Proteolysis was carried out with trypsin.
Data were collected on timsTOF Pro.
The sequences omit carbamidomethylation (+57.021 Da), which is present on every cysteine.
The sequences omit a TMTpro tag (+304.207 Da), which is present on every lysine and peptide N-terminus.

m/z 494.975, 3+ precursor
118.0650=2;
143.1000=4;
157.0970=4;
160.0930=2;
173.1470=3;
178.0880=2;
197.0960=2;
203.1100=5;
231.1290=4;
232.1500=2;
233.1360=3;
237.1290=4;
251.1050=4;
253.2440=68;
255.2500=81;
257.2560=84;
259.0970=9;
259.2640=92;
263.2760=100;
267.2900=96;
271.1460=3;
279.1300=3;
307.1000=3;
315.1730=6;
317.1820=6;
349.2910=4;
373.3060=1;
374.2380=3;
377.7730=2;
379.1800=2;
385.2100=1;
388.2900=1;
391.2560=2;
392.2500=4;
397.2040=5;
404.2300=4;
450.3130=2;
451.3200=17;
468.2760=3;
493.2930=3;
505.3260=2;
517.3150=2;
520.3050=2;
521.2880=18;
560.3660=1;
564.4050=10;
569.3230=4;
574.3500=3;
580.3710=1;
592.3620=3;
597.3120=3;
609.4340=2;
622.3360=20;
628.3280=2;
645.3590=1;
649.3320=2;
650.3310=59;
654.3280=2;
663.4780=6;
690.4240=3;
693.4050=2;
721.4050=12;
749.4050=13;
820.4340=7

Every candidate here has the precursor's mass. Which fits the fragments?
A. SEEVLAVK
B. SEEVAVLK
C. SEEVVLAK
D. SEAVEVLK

Choice B (SEEVAVLK). The number of matched b and y ions is 5 for A, 8 for B, 5 for C and 6 for D.

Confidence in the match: 99%
Matched peaks:
mz,ion
392.2500,b1
451.3200,y1
493.2930,a2
521.2880,b2
564.4050,y2
622.3360,a3
650.3310,b3
663.4780,y3
721.4050,a4
749.4050,b4
820.4340,b5